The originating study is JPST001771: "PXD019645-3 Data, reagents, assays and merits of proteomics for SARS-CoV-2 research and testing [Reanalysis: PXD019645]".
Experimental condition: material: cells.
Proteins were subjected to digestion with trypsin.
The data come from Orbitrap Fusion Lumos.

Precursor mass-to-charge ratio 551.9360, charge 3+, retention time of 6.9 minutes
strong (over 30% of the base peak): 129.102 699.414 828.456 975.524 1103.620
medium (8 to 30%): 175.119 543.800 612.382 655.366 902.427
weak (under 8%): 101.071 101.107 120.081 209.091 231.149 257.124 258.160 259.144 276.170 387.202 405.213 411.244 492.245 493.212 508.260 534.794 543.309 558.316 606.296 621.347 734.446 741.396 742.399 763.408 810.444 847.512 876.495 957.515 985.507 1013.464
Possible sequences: {"QPNGNLQC[+57.0215]SPFHVR": "highly likely, 90%"}
Mods: carbamidomethylation on C8; Formula: C70H108N24O21S; Error: +1.2 ppm; Bond coverage: 6 of 13; Observed mass: 1652.786 Da
Fragment ions: a1 101.071, immonium F 120.081, y1 175.119, b2-17 209.091, y3 411.244, b5-18 493.212, y4 558.316, b6-18 606.296, y5 655.366, y6 742.399, y7 902.427, y8-17 1013.464